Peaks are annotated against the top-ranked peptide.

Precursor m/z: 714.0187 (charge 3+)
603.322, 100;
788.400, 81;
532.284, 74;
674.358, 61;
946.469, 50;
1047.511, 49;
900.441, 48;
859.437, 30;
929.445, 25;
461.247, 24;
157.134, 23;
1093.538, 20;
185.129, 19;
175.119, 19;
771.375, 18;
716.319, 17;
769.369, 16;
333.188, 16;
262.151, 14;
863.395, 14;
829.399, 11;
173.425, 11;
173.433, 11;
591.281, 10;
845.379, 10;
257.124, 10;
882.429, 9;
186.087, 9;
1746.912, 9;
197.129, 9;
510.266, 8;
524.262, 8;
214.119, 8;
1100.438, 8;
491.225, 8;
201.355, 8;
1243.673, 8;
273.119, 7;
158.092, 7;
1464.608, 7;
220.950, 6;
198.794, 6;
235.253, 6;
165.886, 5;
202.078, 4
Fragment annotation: 175.119 is y1+ | 262.151 is y2+ | 333.188 is y3+ | 461.247 is y4+ | 532.284 is y5+ | 603.322 is y6+ | 674.358 is y7+ | 788.400 is y8+ | 859.437 is y9+ | 946.469 is y10+ | 1093.538 is y11+ | 185.129 is b2+ | 829.399 is b8+ | 900.441 is b9+ | 1047.511 is b10+ | 524.262 is b10++ | 769.369 is b15++ | 158.092 is y1-NH3+ | 771.375 is y8-NH3+ | 929.445 is y10-NH3+ | 882.429 is b9-H2O+ | 157.134 is a2+ | 186.087 is internal-GQ | 214.119 is internal-AAA | 257.124 is internal-ANA | 273.119 is internal-SGQ
Peptide call: ALSGQKDEAFFSANAAAQASR, probability 0.99
Modifications: none | Backbone bonds with an ion: 14 of 20 | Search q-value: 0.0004 | Order not shown by the fragments: A1-L2, S3-E8

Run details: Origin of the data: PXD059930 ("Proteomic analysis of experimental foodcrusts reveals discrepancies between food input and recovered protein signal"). Protein digestion was performed with trypsin. MS/MS on Orbitrap Fusion, fragmentation by HCD.